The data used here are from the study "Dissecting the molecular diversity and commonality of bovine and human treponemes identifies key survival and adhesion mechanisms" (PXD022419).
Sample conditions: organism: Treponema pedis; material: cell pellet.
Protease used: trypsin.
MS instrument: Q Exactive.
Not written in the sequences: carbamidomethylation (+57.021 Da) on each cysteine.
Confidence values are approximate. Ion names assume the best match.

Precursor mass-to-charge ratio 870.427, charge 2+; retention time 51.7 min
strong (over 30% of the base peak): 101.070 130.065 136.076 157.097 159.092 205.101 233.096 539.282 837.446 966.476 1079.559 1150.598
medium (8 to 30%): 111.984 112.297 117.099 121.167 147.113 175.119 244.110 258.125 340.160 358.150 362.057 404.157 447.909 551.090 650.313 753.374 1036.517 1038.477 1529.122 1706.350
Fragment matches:
- 101.070: Imm-Q
- 136.076: Imm-Y
- 147.113: y1
- 159.092: Imm-W
- 205.101: a2
- 233.096: b2
- 358.150: NGW internal
- 404.157: b4
- 539.282: y4
- 650.313: y5-NH3
- 837.446: y7
- 966.476: y8
- 1079.559: y9
- 1150.598: y10
Ranked matches:
  TMNGWAIEGIQQTYK, probability 99%
Elemental formula: C77H118N20O24S; Matched intensity: 63%; Bonds covered: 8 of 14; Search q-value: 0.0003; Order taken from the database: T1-M2, N3-G4, G9-Q11, Q12-Y14